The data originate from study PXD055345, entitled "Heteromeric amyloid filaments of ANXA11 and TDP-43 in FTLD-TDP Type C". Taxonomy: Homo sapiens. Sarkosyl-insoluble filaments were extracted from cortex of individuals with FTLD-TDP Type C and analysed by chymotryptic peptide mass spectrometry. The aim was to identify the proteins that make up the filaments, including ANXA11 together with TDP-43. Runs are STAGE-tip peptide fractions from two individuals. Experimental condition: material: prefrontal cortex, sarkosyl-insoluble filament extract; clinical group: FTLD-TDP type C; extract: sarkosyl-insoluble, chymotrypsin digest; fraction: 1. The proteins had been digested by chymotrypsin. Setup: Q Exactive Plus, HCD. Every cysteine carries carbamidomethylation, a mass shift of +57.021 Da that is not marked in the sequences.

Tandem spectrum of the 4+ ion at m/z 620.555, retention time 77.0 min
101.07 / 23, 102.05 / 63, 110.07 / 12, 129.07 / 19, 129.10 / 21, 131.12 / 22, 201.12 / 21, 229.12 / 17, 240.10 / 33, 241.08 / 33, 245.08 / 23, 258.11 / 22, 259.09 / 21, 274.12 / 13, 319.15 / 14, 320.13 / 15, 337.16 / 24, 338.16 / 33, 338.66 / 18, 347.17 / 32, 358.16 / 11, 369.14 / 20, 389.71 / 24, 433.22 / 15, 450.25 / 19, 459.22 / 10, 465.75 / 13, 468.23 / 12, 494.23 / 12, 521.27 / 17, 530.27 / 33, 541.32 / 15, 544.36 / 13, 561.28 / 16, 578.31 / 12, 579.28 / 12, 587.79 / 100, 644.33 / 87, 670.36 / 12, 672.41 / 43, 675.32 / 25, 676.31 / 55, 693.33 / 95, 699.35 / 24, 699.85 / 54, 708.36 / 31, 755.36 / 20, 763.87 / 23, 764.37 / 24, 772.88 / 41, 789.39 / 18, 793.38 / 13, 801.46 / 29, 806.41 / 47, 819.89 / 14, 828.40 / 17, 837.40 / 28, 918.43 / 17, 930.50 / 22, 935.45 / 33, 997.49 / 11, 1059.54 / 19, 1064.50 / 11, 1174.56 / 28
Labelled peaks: y4 (544.36); y6 (672.41); y7 (801.46); y8 (930.50); y8++ (465.75); y9 (1059.54); y9++ (530.27); y10 (1174.56); y10++ (587.79); y11++ (644.33); y12++ (708.36); y13++ (772.88); y14++ (837.40); b3 (337.16); b4 (450.25); b5 (578.31); b6 (693.33); b6++ (347.17); b7 (806.41); b8 (935.45); b8++ (468.23); b9 (1064.50); y9-H2O++ (521.27); y10-NH3++ (579.28); y12-H2O++ (699.35); y12-NH3++ (699.85); y13-H2O++ (763.87); y14-H2O++ (828.40); b3-H2O (319.15); b3-NH3 (320.13); b4-NH3 (433.22); b5-NH3 (561.28); b6-H2O (675.32); b6-NH3 (676.31); b6-H2O++ (338.16); b7-NH3 (789.39); b8-NH3 (918.43); b8-H2O++ (459.22); a1 (101.07); internal-GA (129.07); internal-DL-CO (201.12); internal-DL (229.12); internal-EQ-H2O (240.10); internal-EE-H2O (241.08); internal-DE (245.08); internal-EQ (258.11); internal-EE (259.09); internal-DLE (358.16); internal-HIQD (494.23); imm(E) (102.05); imm(H) (110.07); y13-H2O++ isotope (764.37)
Interpretation: QAHIQDLEEQLDEEEGARQKL, 0.99
Chemical formula: C103H167N31O40
Theoretical neutral mass: 2478.1987 Da
Matched intensity: 88%
Protein match: Myosin-10 (MYH10, P35580)
Residues: 949-969
Measured neutral mass: 2478.191 Da
Termini: one end was not made by the enzyme
Order taken from the database: Q1-H3, G16-A17, R18-L21